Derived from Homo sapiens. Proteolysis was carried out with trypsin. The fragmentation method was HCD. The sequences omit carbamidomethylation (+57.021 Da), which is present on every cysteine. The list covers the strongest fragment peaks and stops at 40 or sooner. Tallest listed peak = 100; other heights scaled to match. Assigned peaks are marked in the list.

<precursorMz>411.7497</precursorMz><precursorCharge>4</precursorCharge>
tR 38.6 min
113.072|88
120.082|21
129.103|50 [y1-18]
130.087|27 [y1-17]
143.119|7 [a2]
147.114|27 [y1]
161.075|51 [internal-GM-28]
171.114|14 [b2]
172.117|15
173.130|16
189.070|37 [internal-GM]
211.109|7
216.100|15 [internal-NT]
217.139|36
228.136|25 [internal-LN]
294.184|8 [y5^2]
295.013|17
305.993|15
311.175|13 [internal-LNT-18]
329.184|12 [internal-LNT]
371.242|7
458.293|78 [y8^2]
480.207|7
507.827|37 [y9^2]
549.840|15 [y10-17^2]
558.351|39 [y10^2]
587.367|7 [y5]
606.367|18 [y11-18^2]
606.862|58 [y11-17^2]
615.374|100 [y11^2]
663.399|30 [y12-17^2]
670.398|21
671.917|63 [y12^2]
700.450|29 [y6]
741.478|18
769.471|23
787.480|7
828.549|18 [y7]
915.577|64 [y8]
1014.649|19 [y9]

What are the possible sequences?
1. LGMLNTVSKIRGQVK | confident, 99%

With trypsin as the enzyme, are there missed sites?
The missed-cleavage count is 2, with no cut after K9 and R11.

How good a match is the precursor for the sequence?
The m/z calculates to 411.7461, so the error is +8.8 ppm.

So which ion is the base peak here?
m/z 615.374 = y11^2; the last 11 residues (NTVSKIRGQVK), charge 2+.

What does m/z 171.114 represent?
It is b2 at m/z 171.114: the first 2 residues (LG), charge 1+.